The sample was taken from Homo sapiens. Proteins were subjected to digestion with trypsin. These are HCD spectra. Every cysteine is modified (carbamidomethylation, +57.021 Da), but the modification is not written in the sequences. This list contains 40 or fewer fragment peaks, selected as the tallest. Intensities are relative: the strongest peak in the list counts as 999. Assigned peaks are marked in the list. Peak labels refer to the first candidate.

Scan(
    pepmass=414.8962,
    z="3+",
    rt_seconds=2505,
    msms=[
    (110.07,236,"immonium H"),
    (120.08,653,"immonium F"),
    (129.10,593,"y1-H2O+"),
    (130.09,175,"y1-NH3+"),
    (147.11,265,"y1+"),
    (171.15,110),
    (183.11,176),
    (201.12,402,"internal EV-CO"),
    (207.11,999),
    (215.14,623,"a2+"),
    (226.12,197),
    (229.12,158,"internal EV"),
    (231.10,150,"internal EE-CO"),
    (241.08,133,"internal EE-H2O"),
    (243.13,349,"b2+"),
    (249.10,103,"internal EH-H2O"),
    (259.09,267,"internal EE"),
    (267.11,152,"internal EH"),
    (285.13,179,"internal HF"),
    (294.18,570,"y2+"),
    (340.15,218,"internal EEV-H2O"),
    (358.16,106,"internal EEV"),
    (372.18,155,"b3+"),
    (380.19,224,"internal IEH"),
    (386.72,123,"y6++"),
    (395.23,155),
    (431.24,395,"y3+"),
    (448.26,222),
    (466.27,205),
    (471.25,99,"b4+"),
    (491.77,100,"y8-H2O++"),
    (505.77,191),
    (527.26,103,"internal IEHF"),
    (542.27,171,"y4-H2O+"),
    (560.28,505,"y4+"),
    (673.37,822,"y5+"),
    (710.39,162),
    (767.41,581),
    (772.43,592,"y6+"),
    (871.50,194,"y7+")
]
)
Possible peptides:
* LEEVVIEHFK - confident
Mods: none; Elemental formula: C58H91N13O17; Mass error: +0.9 ppm; Explained intensity: 75%; Protein match: Fanconi anemia group M protein (FANCM, Q8IYD8); Protein's organism: Homo sapiens; Observed mass: 1241.667 Da; Order taken from the database: L1-E2